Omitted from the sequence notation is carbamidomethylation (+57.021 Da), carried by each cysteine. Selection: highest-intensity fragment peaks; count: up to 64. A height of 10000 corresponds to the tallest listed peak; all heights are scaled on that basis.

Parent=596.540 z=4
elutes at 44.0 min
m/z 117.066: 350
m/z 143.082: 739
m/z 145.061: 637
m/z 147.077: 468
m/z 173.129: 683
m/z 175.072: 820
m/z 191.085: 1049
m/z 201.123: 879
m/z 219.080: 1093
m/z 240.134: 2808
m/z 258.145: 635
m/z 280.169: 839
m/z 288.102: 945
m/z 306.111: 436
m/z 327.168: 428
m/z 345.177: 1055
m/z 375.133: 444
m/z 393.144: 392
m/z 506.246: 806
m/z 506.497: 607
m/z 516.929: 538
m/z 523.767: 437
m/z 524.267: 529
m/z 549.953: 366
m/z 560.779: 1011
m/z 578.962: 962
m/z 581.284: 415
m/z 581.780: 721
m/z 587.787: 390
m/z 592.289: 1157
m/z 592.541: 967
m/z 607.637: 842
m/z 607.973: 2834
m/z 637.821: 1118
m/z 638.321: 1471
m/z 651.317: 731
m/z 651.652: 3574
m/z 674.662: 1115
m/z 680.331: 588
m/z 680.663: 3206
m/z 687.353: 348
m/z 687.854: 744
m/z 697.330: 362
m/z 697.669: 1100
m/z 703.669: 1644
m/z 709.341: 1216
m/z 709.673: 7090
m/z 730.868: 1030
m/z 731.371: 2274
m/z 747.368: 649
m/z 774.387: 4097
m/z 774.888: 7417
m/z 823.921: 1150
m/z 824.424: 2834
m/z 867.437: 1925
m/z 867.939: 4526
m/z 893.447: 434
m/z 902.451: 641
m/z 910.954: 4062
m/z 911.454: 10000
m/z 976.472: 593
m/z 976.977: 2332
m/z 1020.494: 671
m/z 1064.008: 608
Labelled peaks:
  280.169 y4^2
  523.767 y8^2
  581.284 y9^2 +D
  637.821 y10^2 +L
  687.353 y11^2 +V
  730.868 y12^2 +S
  774.387 y13^2 +S
  823.921 y14^2 +V
  867.437 y15^2 +S
  910.954 y16^2 +S
  607.637 y16^3
  976.472 y17^2 +M
  651.317 y17^3
  680.331 y18^3 +S
  709.341 y19^3 +S
  145.061 b2 +GS
  258.145 b3 +I
  345.177 b4 +S
  240.134 b3-18
  327.168 b4-18
  117.066 a2
  592.289 prec-17^4
  288.102 internal SSM-18
  306.111 internal SSM
  393.144 internal SSMS
  524.267 y8^2+i
  592.541 prec-17^4+i
  638.321 y10^2+i
  774.888 y13^2+i
Rank 1: GSISSMSSVSSVLDEKDDDRIR [99%]
Modified residues: none
Formula: C95H163N29O40S
Theoretical neutral mass: 2382.1333 Da
Share of listed intensity explained: 40%
Measured neutral mass: 2382.131 Da
Order not fixed by the main ion series: G1-S2, E15-D18, D19-R22

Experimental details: The analysed material came from Homo sapiens. The digesting enzyme was trypsin. Fragmentation mode: HCD.